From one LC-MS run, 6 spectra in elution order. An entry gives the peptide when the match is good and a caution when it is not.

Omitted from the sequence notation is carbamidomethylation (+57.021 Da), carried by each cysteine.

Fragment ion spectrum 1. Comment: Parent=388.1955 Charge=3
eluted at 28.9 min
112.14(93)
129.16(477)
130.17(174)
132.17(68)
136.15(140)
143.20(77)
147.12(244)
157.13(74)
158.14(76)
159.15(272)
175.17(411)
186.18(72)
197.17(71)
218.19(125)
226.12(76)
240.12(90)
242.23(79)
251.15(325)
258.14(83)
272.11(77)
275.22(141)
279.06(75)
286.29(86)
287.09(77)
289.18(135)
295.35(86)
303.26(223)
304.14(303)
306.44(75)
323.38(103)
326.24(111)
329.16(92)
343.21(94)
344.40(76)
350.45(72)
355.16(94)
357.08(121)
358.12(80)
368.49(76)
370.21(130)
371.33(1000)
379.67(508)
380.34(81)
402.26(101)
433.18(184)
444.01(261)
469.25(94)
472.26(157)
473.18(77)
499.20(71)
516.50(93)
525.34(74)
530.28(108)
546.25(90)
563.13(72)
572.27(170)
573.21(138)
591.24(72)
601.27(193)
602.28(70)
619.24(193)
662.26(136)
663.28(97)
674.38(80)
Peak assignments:
147.12: y1
112.14: b1
379.67: b7^2
129.16: y1-18
370.21: b3-18
499.20: b4-17
Possible sequences:
1. [Gln->pyro-Glu]-QFEKGGKEEK, 0.50
2. RWEEKEER isolated at M+1, 0.20
3. other, 0.30
Neutral mass: 1161.565 Da

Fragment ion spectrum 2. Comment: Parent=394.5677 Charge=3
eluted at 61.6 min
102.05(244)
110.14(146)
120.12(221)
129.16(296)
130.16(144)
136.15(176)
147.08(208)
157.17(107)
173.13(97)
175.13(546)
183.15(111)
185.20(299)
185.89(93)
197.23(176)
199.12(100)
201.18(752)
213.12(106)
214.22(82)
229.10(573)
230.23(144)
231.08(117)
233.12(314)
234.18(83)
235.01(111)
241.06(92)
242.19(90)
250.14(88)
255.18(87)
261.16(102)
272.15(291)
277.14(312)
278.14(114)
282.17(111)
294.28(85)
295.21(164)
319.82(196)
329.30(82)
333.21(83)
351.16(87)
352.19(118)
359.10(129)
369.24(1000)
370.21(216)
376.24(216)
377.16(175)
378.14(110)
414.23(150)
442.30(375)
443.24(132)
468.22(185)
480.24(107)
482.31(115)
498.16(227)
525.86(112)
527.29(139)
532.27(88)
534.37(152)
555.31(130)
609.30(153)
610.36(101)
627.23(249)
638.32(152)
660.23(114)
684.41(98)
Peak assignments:
175.13: y1
272.15: y2
369.24: y3
627.23: y5
527.29: y9^2
329.30: b3
442.30: b4
555.31: b5
684.41: b6
255.18: y2-17
352.19: y3-17
480.24: y4-18
370.21: y3 M+1
443.24: b4 M+1
Possible sequences:
1. KISILEEPPR, 0.99
Modifications: none
Theoretical neutral mass: 1180.6816 Da
Protein match: SPATS2-like protein (Spats2l, Q91WJ7)
Neutral mass: 1180.681 Da

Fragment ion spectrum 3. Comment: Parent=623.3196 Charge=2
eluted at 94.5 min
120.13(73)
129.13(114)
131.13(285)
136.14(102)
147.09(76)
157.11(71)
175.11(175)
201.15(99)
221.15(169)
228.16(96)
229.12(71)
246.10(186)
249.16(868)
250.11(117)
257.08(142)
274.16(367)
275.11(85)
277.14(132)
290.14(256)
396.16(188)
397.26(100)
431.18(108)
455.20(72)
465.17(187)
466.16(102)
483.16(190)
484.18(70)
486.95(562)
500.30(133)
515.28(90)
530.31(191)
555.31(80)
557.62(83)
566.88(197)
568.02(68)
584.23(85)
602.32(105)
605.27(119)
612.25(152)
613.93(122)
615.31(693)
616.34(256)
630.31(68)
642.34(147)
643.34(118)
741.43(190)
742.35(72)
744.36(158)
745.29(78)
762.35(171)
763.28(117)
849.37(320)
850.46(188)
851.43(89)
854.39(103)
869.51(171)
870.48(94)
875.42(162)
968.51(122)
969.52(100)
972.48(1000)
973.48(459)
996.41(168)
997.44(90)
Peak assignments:
175.11: y1
274.16: y2
500.30: y4
615.31: y5
744.36: y6
875.42: y7
972.48: y8
486.95: y8^2
566.88: y9^2
157.11: y1-18
246.10: a2
257.08: y2-17 or b2-17
616.34: y5 M+1
745.29: y6 M+1
973.48: y8 M+1
Possible sequences:
1. ICPMEDILVR, 0.99
Modifications: only the fixed ones
Theoretical neutral mass: 1244.6257 Da
Protein match: Condensin-2 complex subunit G2 (Ncapg2, Q6DFV1)
Neutral mass: 1244.625 Da

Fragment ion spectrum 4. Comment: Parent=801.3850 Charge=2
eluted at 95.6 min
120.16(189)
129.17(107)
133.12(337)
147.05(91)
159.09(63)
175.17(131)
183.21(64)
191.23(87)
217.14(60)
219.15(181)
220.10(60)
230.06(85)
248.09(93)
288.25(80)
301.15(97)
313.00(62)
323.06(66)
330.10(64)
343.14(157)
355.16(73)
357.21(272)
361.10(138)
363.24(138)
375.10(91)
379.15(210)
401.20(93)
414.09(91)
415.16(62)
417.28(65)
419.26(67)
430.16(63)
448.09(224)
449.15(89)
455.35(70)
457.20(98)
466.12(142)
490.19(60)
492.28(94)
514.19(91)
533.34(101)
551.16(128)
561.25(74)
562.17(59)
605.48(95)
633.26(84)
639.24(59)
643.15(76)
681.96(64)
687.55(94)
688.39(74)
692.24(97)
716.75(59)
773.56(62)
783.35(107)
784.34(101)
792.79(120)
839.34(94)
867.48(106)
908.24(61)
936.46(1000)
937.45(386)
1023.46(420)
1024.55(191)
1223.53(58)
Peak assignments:
175.17: y1
363.24: y3
492.28: y4
605.48: y5
839.34: y7
936.46: y8
1023.46: y9
1223.53: y11
219.15: b2
379.15: b3
466.12: b4
361.10: b3-18
448.09: b4-18
561.25: b5-18
191.23: a2
692.24: y6 or y12^2
449.15: b4-18 M+1
937.45: y8 M+1
1024.55: y9 M+1
Possible sequences:
1. FACSISPFSIESTR, 0.99
Modifications: only the fixed ones
Theoretical neutral mass: 1600.7555 Da
Protein match: Krueppel-like factor 12 (Klf12, O35738)
Neutral mass: 1600.755 Da

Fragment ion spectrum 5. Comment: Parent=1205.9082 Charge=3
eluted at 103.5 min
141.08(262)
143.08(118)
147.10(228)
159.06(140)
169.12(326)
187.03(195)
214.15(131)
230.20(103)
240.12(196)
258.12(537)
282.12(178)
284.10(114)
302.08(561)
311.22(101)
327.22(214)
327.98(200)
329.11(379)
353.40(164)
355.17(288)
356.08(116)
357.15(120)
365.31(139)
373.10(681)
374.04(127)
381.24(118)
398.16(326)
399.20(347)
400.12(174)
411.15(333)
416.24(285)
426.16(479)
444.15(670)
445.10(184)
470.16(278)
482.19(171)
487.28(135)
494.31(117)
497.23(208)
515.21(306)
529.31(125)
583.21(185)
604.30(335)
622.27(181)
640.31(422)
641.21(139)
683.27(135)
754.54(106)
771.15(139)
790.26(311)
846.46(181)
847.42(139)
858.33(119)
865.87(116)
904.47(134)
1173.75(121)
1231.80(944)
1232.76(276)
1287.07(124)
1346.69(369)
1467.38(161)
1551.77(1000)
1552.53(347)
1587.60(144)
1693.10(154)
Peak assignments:
147.10: y1
604.30: y5
790.26: y6
754.54: y12^2
846.46: y14^2
1231.80: y21^2
1467.38: y25^2
187.03: b2
302.08: b3
373.10: b4
444.15: b5
515.21: b6
258.12: b6^2
683.27: b8
357.15: y3-17
169.12: b2-18
284.10: b3-18
355.17: b4-18
426.16: b5-18
497.23: b6-18
1287.07: y22-17^2 or y22-18^2
159.06: W immonium
374.04: b4 M+1
445.10: b5 M+1
Possible sequences:
1. ADDAAAPALETQPQGDEEDIASRYPTLWTEQVK, 0.90
Modifications: none
Theoretical neutral mass: 3614.7013 Da
Protein match: SPARC-related modular calcium-binding protein 2 (Smoc2, Q8CD91)
Neutral mass: 3614.703 Da

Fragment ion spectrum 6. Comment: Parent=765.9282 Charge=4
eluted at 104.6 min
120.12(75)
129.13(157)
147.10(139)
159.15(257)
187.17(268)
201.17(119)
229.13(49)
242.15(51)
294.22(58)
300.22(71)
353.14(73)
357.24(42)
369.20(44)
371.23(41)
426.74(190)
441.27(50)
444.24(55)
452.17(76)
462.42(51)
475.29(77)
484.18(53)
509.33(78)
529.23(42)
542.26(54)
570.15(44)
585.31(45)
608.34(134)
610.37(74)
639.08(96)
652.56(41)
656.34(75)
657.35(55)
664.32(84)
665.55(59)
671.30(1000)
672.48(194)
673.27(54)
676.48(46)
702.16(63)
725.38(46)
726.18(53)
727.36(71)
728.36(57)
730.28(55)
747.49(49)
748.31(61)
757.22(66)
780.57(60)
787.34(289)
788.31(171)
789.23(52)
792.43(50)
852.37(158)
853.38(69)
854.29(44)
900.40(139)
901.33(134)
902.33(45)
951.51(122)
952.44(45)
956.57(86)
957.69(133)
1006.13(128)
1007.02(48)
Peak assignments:
371.23: y3
484.18: y4
585.31: y5
656.34: y6
727.36: y7
957.69: y18^2
1006.13: y19^2
671.30: y19^3
608.34: b6
852.37: b8
426.74: b8^2
951.51: b9
900.40: y17-17^2 or y17-18^2
853.38: b8 M+1
952.44: b9 M+1
Possible sequences:
1. VPVQALPM[Oxidation]VVPPQEPDKPPANLAATLPVR, 0.90
Modifications: oxidation on M8
Theoretical neutral mass: 3059.6842 Da
Protein match: Ankyrin repeat domain-containing protein 17 (Ankrd17, Q99NH0)
Neutral mass: 3059.684 Da

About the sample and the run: The sample was sourced from Mus musculus. Sample conditions: material: foetal testis; time: embryonic day 16.5; genotype: wild type; treatment: benzonase; extract: anti-HA immunoprecipitation. Peptides were produced with trypsin as the protease. Recorded with HCD fragmentation (instrument: Orbitrap Fusion Lumos). Fragments were measured at unit resolution, so match them within 0.5 m/z.